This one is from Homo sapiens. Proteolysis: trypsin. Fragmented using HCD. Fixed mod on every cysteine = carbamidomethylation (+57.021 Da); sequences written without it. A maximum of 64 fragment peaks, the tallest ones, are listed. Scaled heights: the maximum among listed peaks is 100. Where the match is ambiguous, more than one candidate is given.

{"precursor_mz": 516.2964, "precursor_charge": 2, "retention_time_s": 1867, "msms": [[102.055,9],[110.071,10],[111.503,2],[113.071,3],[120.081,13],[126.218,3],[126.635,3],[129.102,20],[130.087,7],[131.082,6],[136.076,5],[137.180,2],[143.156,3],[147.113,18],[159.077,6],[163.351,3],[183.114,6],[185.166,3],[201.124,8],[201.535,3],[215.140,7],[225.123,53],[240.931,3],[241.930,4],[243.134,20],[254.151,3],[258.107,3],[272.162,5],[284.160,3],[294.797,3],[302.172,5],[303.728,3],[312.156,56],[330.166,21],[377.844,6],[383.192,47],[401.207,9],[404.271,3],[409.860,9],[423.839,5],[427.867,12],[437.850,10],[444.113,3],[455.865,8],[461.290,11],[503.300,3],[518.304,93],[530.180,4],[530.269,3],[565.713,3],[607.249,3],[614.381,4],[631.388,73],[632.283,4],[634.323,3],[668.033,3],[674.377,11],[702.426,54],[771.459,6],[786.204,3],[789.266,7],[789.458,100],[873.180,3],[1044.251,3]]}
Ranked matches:
1. [Acetyl]-SISALGGRTK (confidence 0.99)
Matched intensity: 75%
Backbone bonds with an ion: 5 of 9
Protein: Zinc finger protein 185 (ZNF185, O15231)
Location: 2-11
Protein's organism: Homo sapiens
Measured neutral mass: 1030.578 Da
Order not shown by the fragments: S1-I2, G6-T9
Interpreted peaks:
y_1 147.113
y_5 518.304
y_6 631.388
y_7 702.426
y_8 789.458
b_2 243.134
b_3 330.166
b_4 401.207
y_1-18 129.102
y_1-17 130.087
b_2-18 225.123
b_3-18 312.156
b_4-18 383.192
a_1 102.055
a_2 215.140
a_3 302.172
internal-SA-28 131.082
internal-SA 159.077
internal-IS-18 183.114
internal-IS 201.124
internal-ISA-18 254.151
internal-ISA 272.162